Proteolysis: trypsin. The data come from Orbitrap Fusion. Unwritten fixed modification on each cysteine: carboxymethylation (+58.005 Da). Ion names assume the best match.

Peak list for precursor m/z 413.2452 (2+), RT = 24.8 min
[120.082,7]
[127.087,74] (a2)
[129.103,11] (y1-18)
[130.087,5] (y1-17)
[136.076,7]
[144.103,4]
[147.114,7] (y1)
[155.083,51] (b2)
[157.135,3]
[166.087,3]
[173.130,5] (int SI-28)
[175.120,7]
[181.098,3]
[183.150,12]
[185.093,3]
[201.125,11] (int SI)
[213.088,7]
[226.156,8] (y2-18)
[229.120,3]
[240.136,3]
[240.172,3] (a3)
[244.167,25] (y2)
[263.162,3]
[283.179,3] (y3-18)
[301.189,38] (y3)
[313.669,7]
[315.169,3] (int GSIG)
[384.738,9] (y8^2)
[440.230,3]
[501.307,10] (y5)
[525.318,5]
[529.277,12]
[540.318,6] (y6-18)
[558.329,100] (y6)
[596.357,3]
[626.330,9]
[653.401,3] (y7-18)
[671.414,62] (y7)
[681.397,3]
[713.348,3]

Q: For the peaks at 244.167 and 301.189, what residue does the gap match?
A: The distance between the peaks is 57.022, which fits the residue mass of glycine (G), 57.021.

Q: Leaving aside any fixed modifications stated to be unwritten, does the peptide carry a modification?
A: No, none.

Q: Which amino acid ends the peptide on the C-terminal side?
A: It is lysine (K).

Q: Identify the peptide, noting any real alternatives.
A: GPIGSIGPK (high)

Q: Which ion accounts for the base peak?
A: m/z 558.329 is identified as y6, representing the last 6 residues (GSIGPK), charge 1+.